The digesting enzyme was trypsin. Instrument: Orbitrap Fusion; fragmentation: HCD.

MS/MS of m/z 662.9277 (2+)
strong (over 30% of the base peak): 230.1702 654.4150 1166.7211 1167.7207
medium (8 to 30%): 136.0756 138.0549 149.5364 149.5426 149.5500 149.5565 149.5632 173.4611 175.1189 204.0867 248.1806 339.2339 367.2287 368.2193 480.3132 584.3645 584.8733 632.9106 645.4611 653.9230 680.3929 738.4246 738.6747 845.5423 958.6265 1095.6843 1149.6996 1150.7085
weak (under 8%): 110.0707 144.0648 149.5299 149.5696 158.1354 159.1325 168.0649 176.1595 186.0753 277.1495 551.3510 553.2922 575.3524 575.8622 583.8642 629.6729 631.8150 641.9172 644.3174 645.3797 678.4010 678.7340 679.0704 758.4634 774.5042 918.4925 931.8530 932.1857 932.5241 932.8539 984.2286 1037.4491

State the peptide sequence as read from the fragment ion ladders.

A neutral mass of 1323.841 Da follows from the precursor at m/z 662.9277 with charge 2+.

y-ion ladder, read starting at the C-terminus, from H2O plus a proton (19.018):
y1 175.1189: +156.1011 = R
y3 645.4611: +470.3422 = perhaps K(+229.16) + L/I (order unknown)
y4 774.5042: +129.0431 = E
y5 845.5423: +71.0381 = A
y6 958.6265: +113.0842 = L/I
Whole peptide (MH+) minus the last y ion: 366.22 = H with the terminal +229.16

b-ion series, N-terminus onward, starting at 1.007 (a proton):
b1 367.2287: +366.2214 = H with the terminal +229.16
b2 480.3132: +113.0845 = L/I
b3 551.3510: +71.0378 = A
b4 680.3929: +129.0419 = E
MH+ less water exceeds the last b ion by 626.44, corresponding to an unread stretch

These steps get as far as [+229.1629]-HLAE[470.3422]R, leaving the gaps open. Read L as L or I.

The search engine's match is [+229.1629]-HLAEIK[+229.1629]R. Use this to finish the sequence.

- IK[+229.1629]: calculated 470.342, observed 470.3422
Calculated mass 1323.839 Da; observed 1323.841 Da.

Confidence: 0.99
Labelled peaks: 175.12 (y(1)); 645.46 (y(3)); 774.50 (y(4)); 845.54 (y(5)); 958.63 (y(6)); 367.23 (b(1)); 480.31 (b(2)); 551.35 (b(3)); 680.39 (b(4)); 339.23 (a(1)); 653.92 (parent-18^2); 654.42 (parent-17^2); 110.07 (H immonium); 230.17 (cleaved tag)